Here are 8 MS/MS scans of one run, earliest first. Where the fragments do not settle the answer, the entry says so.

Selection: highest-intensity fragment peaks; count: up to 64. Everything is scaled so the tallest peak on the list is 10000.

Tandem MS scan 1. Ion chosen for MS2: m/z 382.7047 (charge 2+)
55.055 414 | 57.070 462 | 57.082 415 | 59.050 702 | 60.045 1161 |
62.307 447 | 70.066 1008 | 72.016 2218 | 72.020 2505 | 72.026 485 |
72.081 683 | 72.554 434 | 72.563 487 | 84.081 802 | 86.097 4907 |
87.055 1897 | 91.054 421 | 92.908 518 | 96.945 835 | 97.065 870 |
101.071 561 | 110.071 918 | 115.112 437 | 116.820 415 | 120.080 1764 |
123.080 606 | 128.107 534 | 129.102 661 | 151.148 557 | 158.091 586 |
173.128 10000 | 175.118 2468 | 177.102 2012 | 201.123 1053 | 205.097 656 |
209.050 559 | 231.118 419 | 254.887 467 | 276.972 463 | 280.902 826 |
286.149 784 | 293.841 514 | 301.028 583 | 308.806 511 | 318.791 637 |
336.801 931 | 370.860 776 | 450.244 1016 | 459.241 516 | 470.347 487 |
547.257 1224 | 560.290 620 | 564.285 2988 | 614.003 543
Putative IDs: no reliable match

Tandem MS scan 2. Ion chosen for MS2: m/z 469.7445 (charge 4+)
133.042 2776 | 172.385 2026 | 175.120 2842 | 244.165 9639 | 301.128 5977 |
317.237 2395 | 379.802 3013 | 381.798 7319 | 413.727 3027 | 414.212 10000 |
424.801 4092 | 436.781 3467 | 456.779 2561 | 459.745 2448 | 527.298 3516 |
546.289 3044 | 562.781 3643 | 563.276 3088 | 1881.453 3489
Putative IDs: no peptide assigned

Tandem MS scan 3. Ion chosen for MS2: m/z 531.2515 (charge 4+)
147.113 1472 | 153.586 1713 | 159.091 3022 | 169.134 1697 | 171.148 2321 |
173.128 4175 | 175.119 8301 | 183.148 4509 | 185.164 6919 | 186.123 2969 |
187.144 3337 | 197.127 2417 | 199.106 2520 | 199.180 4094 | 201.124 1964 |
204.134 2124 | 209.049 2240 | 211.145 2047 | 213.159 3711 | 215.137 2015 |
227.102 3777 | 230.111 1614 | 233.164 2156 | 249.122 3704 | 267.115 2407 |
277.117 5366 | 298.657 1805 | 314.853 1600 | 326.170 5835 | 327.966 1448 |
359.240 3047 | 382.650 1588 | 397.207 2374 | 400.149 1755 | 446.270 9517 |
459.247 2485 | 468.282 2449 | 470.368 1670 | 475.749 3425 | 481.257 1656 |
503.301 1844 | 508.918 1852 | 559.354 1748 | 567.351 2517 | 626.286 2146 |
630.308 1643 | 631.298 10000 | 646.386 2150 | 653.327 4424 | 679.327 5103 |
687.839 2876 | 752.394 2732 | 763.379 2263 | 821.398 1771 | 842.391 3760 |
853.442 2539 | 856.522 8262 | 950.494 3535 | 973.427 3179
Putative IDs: no confident match

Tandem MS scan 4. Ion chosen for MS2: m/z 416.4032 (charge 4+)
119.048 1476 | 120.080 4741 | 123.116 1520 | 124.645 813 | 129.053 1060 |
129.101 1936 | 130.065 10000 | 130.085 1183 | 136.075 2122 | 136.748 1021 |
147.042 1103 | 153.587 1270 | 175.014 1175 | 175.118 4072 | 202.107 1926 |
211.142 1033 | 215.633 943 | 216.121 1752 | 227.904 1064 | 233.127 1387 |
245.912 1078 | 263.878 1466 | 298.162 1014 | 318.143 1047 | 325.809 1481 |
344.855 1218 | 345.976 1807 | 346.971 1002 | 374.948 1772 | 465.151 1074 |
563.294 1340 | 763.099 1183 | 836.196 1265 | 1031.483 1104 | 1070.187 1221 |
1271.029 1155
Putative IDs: unidentified

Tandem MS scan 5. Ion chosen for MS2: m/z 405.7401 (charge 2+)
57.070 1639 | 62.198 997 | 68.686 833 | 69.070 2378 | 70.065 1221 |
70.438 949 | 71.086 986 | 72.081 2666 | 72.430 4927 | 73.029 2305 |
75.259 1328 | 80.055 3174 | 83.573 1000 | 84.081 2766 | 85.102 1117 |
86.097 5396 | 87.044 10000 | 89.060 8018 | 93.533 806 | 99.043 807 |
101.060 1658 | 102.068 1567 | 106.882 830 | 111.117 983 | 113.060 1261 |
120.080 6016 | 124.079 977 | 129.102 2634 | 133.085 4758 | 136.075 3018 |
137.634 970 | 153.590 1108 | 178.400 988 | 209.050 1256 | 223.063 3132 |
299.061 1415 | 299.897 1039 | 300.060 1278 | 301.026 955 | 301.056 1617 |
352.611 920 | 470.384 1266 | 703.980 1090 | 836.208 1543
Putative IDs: unknown

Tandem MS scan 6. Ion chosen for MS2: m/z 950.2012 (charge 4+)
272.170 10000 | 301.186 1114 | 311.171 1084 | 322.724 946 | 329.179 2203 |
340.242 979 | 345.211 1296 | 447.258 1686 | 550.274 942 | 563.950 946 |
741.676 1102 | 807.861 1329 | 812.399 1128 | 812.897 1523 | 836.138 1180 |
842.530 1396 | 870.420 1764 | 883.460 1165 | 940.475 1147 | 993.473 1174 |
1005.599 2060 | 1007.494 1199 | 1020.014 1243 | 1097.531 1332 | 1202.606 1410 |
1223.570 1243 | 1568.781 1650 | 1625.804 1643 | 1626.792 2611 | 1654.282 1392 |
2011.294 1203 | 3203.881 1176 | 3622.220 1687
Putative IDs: no reliable match

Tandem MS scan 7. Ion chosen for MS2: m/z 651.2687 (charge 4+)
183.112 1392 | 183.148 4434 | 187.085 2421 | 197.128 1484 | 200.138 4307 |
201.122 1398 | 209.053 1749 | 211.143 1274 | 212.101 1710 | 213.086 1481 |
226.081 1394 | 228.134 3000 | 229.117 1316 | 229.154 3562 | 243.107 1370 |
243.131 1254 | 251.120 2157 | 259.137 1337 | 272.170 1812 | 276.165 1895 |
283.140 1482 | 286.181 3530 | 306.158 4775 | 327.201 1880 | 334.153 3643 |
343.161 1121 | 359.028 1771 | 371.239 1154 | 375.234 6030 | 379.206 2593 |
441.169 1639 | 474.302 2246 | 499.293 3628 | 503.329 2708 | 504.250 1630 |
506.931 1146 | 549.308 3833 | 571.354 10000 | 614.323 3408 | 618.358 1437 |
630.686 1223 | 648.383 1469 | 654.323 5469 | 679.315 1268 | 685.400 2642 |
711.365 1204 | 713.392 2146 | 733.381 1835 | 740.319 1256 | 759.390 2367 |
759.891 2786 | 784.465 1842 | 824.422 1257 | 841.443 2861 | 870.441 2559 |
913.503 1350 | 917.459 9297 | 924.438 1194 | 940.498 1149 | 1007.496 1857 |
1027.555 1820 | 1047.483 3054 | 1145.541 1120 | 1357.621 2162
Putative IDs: unidentified

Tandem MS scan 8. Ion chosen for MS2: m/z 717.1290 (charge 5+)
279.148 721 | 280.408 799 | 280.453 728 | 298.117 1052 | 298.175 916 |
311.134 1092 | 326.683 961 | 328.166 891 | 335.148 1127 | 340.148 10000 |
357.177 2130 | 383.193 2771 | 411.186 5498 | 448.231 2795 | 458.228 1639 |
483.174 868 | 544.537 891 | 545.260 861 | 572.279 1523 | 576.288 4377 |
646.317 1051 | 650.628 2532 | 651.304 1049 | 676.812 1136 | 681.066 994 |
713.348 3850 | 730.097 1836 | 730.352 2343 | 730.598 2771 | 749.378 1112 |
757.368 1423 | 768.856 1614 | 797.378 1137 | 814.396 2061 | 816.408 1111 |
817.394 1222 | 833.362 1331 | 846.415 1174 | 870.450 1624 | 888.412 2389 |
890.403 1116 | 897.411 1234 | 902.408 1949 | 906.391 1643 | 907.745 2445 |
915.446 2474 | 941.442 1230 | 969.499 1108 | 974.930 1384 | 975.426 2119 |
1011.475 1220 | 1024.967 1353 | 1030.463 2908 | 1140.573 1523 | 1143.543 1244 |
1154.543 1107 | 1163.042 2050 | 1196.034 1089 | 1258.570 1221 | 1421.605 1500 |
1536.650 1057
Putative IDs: not identified

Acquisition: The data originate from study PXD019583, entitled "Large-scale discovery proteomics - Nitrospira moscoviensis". Origin (species): Nitrospira moscoviensis. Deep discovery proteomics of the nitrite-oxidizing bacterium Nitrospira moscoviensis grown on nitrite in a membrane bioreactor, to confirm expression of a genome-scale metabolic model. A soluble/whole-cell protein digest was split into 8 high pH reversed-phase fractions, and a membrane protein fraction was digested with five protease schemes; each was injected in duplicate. The sample: run type: fraction series; strain: M-1; genome: NZ_CP011801.1; material: cells; medium: NOB mineral salts medium with nitrite; setting: membrane bioreactor, steady state; extract: soluble protein fraction, high pH reversed-phase fractionated; fraction: high pH fraction 6. Proteolysis: trypsin. For these measurements the instrument was Q Exactive.